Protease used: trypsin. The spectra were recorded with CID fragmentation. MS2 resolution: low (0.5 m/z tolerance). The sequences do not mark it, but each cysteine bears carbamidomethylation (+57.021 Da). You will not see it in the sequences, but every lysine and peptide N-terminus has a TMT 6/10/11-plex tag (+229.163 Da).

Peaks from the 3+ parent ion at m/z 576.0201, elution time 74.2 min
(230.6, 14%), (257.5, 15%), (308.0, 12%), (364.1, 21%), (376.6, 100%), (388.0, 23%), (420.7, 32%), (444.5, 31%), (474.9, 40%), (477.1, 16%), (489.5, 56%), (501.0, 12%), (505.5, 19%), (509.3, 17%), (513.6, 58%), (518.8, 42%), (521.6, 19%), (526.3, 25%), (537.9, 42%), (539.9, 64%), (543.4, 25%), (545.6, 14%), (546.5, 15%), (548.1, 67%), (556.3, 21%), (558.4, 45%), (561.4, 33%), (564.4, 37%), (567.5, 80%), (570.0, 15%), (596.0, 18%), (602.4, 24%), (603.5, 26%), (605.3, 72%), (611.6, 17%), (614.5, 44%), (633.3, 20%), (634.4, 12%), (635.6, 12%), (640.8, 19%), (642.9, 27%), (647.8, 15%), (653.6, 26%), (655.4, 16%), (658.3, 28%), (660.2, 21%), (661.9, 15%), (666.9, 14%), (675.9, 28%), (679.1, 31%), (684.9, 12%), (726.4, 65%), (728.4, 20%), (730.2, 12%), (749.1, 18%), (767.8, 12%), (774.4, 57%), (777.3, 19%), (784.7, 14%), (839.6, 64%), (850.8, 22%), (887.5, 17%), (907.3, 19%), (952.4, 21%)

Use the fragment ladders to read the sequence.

With m/z 576.0201 and charge 3+, the precursor has a neutral mass of 1725.038 Da.

The y series goes from the C-terminus, and its starting value is water plus a proton (19.018):
y1 376.6: +357.6 = K(+229.16)
y2 513.6: +137.0 = H
y3 614.5: +100.9 = T
y4 774.4: +159.9 = C(+57.02)
y5 887.5: +113.1 = L/I
Mass difference, last y ion to MH+: 838.5 = a gap of unknown composition

b series, read from the N-terminus, beginning at a proton (1.007):
b? 556.3: +555.3 = possibly Y + Y, after taking off the terminal +229.16
b? 655.4: +99.1 = V
b? 726.4: +71.0 = A
b? 839.6: +113.2 = L/I

What the steps support is {555.3}VALLCTHK; they leave the rest open. Mass does not tell L from I, so L stands for either.

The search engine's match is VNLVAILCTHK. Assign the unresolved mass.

(+229.16)-VNL weighs 555.358, for the gap of 555.3.
Peptide mass: 1725.038 Da (calculated).

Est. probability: 0.99
Peak labels: 376.6 [y_1+], 548.1 [b_8-H2O++], 726.4 [b_5+], 839.6 [b_6+], 513.6 [y_2+], 774.4 [y_4+], 614.5 [y_3+], 420.7 [b_6++], 444.5 [y_5++], 675.9 [b_10++], 364.1 [b_5++], 556.3 [b_3+], 887.5 [y_5+], 655.4 [b_4+], 477.1 [b_7++], 501.0 [y_6++]